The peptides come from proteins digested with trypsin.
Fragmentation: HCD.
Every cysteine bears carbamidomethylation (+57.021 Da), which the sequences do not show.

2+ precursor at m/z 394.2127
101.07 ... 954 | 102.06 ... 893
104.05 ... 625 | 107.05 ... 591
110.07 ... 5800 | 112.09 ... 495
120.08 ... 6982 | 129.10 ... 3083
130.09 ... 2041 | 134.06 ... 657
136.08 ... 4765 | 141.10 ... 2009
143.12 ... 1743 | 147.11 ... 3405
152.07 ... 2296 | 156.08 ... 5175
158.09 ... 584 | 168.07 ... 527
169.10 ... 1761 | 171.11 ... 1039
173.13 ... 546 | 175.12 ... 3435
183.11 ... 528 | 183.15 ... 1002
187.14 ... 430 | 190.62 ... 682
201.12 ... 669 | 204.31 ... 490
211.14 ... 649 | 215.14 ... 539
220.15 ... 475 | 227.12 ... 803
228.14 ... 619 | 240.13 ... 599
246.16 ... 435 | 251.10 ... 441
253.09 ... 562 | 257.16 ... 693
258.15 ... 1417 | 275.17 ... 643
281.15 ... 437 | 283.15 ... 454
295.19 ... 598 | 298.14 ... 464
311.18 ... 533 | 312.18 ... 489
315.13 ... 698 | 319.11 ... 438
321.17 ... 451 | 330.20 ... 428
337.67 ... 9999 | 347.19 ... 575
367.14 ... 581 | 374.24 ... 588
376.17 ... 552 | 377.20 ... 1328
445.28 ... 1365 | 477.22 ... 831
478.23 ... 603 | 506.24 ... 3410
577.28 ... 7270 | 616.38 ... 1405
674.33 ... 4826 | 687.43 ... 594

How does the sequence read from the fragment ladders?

From precursor m/z 394.2127 and charge 2+, the neutral mass comes to 786.411 Da.

y ladder from the C-terminus, baseline water + proton = 19.018:
y1 175.12: +156.10 = R
y2 246.16: +71.04 = A
y3 377.20: +131.04 = M
y4 506.24: +129.04 = E
y5 577.28: +71.04 = A
y6 674.33: +97.05 = P
From the end of the y ladder to the whole peptide (MH+): 113.09 = L/I

Assigned peptide IPAEMAR, theoretical mass 786.406 Da. The masses do not tell L from I, so that choice is not read from the ladders.

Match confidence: 0.99
Explained peaks: 175.12 = y1; 246.16 = y2; 377.20 = y3; 506.24 = y4; 577.28 = y5; 674.33 = y6; 337.67 = y6^2; 211.14 = b2; 158.09 = y1-NH3; 183.15 = a2; 298.14 = internal PAE; 102.06 = immonium E; 104.05 = immonium M; 112.09 = immonium R-NH3